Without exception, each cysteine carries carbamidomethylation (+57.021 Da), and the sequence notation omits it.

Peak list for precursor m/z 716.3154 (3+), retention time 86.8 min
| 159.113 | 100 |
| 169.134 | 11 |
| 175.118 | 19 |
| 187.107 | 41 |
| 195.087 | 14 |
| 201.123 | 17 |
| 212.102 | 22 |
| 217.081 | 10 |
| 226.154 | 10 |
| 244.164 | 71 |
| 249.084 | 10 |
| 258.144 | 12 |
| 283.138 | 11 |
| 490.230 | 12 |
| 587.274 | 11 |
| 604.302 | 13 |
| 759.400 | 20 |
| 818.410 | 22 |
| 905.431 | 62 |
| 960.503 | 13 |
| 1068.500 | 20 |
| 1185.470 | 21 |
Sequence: SVASNQSEM[+15.9949]EYSSLQDMPK
How sure: fairly high
Mods: oxidation on M9; Molecular formula: C87H139N23O36S2; Monoisotopic mass: 2145.9195 Da; Intensity explained: 72%; Backbone bonds with an ion: 8 of 18; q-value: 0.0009; From protein: Cell cycle and apoptosis regulator protein 2 (Ccar2, Q8VDP4); Position in protein: 674-692; Species: Mus musculus; Measured neutral mass: 2145.924 Da; Order not shown by the fragments: S1-V2, S4-Q6, S7-E10, S13-Q15, D16-M17, P18-K19
Fragment annotation: a2 at 159.11, b2 at 187.11, internal SL at 201.12, internal SE at 217.08, y2-H2O at 226.15, y2 at 244.16, b3 at 258.14, y4 at 490.23, b6 at 587.27, y7 at 818.41, y8 at 905.43, y9 at 1068.50

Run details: Organism(s): Mus musculus. The sample: material: whole brain lysate immunoprecipitate; treatment: anti-Gαo IP, GTPγS; dose: 100 µM nucleotide; extract: gel plug in-gel tryptic digest. Proteolytic enzyme: trypsin. The instrument in this experiment was Q Exactive Plus.